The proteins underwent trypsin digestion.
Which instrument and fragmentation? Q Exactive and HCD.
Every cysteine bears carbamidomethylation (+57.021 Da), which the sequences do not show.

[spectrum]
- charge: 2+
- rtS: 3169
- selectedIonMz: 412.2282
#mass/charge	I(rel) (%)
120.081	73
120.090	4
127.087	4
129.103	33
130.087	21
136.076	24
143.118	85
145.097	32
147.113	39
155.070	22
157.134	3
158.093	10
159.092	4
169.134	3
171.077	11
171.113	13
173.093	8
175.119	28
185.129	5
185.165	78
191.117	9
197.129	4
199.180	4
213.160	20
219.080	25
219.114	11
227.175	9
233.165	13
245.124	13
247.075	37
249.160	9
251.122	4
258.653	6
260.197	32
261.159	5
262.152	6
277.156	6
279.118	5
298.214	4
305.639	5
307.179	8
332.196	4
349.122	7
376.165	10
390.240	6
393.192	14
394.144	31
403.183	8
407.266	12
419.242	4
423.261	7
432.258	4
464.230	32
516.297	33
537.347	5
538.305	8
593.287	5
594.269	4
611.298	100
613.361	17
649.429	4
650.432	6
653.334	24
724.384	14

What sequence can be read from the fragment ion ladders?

Precursor: m/z 412.2282; charge: 2+; neutral mass: 822.442 Da.

y series, C-terminal end first, starting from the mass of water plus a proton (19.018):
y1 175.119: +156.101 = R
y2 262.152: +87.033 = S
y3 393.192: +131.040 = M
y4 464.230: +71.038 = A
y5 611.298: +147.068 = F
y6 724.384: +113.086 = L/I
The whole peptide (MH+) lies 99.07 above the last y ion, matching V

So the match is VLFAMSR, and its mass works out to 822.442 Da. The steps do not tell L from I, so the letters chosen there are not shown by the ladders.

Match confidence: firm
Marked peaks:
* 611.298 = y5+
* 185.165 = a2+
* 120.081 = imm F
* 464.230 = y4+
* 175.119 = y1+
* 213.160 = b2+
* 393.192 = y3+
* 724.384 = y6+
* 245.124 = y2-NH3+
* 376.165 = y3-NH3+
* 158.093 = y1-NH3+
* 262.152 = y2+
* 593.287 = y5-H2O+
* 594.269 = y5-NH3+
* 332.196 = int(LFA)